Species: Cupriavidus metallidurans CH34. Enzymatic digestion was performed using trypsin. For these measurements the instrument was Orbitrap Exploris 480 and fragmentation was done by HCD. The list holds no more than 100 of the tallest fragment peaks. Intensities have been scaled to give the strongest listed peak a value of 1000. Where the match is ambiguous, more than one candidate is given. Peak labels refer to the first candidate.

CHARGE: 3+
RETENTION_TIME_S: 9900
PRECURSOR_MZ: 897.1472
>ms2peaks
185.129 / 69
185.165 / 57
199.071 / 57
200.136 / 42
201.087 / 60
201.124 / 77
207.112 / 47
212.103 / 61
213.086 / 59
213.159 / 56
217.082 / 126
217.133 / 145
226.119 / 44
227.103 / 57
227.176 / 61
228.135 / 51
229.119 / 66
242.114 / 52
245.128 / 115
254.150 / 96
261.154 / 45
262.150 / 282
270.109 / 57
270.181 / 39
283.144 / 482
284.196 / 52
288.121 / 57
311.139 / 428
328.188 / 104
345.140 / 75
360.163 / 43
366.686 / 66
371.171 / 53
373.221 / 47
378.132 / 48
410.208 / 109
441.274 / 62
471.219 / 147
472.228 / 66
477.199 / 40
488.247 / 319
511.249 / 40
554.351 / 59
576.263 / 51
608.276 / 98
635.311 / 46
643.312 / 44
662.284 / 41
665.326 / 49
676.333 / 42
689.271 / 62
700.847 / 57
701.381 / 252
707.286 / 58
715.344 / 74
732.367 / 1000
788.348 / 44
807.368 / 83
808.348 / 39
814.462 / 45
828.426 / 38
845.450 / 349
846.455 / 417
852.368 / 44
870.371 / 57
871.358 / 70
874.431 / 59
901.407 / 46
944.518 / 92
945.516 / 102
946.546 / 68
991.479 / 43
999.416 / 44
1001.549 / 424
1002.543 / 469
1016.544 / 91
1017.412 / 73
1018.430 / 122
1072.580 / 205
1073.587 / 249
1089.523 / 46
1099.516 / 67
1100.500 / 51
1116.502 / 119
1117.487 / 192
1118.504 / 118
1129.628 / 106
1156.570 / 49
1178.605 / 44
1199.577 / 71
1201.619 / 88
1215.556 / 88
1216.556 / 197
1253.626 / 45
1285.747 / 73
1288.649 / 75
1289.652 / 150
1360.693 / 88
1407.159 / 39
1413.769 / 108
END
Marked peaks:
- y2, 261.154
- y6, 701.381
- y7, 814.462
- b2, 229.119
- b3, 328.188
- b4, 441.274
- b5, 554.351
- y8-17, 944.518
- a2, 201.124
- y8-17 13C, 945.516
Possible sequences:
#1 LDVILLMSVNPGFGGQSFIPETLNK - fairly high, 90%
Modified residues: none
Molecular formula: C123H197N29O36S
Precursor error: +0.0 ppm
Intensity explained: 8%
Taxon: Cupriavidus metallidurans
Neutral mass: 2688.420 Da
Order not fixed by the main ion series: L1-D2, L6-F18, P20-L23, N24-K25
Looks chimeric with: FYVTEDDFVVLASEAGVLPFPESR (3+, m/z 896.45): y2 262.150, b2 311.139, b3 410.208, y4 488.247, y5 635.311, y6 732.367, y7 845.450, b8 1017.412, y10 1072.580, y11 1201.619, b10 1215.556, y12 1288.649